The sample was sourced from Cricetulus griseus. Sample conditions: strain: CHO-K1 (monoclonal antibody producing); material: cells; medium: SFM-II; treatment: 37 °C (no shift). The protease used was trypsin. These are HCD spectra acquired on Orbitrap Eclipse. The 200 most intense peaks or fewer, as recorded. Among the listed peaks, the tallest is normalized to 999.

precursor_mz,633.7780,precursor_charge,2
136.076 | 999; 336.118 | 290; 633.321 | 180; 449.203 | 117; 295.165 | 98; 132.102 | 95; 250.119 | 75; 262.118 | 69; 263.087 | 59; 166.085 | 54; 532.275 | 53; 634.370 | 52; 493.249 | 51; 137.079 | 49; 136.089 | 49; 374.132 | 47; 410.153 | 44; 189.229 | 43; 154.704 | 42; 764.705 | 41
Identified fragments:
* 132.102 = y1
* 295.165 = y2
* 336.118 = b3
* 449.203 = b4
* 262.118 = internal FN
* 263.087 = internal MM
* 136.076 = imm Y
* 137.079 = imm Y isotope
Sequence: DGYIMMFNYL [moderate, 80%]; anything else [very weak, 20%]